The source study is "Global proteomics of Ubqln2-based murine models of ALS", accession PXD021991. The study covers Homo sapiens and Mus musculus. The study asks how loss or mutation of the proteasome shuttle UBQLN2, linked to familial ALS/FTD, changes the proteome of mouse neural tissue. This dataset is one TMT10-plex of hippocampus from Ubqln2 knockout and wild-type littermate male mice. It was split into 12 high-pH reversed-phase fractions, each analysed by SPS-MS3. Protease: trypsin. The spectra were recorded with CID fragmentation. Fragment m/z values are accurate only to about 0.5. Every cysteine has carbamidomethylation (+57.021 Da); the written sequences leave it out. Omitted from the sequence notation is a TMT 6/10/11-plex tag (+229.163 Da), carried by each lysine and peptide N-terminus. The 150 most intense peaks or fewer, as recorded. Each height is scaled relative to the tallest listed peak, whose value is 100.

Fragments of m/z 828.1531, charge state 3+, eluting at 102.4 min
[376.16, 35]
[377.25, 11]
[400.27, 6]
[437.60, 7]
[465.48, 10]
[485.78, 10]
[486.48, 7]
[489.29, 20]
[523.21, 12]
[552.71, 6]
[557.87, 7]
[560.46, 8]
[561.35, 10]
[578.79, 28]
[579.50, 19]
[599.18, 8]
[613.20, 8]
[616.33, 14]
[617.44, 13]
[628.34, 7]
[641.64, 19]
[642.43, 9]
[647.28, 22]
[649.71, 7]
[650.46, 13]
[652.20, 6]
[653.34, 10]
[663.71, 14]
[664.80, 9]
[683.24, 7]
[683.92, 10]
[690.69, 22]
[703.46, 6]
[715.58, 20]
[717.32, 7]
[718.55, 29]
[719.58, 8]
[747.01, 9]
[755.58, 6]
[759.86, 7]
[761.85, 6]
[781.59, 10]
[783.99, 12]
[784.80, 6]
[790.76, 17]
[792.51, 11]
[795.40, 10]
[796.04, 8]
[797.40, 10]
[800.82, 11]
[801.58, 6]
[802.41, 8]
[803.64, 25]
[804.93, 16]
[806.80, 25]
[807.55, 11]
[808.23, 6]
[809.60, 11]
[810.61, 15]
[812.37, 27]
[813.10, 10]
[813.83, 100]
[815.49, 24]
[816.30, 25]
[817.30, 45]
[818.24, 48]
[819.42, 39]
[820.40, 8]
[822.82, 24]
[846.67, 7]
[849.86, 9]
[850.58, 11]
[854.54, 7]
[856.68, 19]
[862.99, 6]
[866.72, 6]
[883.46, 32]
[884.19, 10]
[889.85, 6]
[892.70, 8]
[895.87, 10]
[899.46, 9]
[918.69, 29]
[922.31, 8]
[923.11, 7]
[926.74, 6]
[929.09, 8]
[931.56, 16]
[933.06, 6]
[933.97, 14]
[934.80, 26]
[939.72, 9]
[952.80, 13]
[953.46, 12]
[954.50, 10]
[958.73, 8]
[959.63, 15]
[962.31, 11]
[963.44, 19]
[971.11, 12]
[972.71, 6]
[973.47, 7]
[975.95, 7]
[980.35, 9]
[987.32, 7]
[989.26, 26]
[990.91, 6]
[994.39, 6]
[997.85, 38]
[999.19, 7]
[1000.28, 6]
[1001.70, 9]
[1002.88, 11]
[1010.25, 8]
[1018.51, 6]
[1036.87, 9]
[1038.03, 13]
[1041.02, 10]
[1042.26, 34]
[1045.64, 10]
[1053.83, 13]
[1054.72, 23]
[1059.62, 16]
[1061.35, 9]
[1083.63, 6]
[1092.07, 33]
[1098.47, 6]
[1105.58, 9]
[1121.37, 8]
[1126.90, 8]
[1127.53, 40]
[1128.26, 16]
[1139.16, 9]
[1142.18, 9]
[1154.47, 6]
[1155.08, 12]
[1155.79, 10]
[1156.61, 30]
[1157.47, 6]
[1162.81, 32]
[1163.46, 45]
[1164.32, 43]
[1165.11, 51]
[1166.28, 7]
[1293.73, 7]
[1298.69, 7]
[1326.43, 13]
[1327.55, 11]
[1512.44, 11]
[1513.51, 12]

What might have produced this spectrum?
AVSEVVRPASTPPIMASAIK, 99%

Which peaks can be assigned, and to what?
376.16 (y1) | 377.25 (y1 iso1) | 400.27 (b2) | 485.78 (b7++) | 489.29 (y2) | 560.46 (y3) | 616.33 (b4) | 647.28 (y4) | 718.55 (y5) | 719.58 (y5 iso1) | 817.30 (b14++) | 883.46 (b15++) | 918.69 (b16++) | 933.97 (y16++) | 962.31 (b17++ or y7) | 997.85 (b18++) | 1042.26 (y18++) | 1059.62 (y8) | 1092.07 (y19++) | 1156.61 (y9) | 1157.47 (y9 iso1)